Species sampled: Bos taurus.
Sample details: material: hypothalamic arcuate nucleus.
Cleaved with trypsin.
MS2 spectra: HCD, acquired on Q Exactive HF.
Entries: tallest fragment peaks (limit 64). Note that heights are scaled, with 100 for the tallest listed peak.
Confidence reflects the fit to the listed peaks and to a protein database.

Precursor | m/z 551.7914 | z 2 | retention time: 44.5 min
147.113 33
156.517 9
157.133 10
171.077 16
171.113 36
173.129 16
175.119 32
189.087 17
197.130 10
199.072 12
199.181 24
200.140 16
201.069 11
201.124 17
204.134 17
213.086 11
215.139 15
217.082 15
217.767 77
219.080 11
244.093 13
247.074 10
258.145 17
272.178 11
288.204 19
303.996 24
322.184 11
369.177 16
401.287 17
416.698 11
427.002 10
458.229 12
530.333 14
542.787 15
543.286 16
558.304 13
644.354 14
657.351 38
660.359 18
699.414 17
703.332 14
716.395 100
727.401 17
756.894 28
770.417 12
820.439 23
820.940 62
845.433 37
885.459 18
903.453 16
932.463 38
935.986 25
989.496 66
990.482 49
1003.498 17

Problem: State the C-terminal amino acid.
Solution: That is arginine (R).

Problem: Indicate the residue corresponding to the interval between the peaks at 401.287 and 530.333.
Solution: For a gap of 129.046, the match is glutamate (E), with residue mass 129.043.

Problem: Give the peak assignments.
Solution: b2 171.11, y1 175.12, b3 258.15, y2 288.20, b4-H2O 369.18, y3 401.29, y8-NH3++ 458.23, y4 530.33, precursor-H2O++ 542.79, precursor-H2O++ iso1 543.29, y6 716.40, y7 845.43, y8 932.46, y9 989.50

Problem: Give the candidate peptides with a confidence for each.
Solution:
  LGSEGEELIR, probability 99%

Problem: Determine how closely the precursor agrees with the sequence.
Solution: Against the calculated m/z of 551.7906, the error is +1.5 ppm.

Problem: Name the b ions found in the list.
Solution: b2 and b3.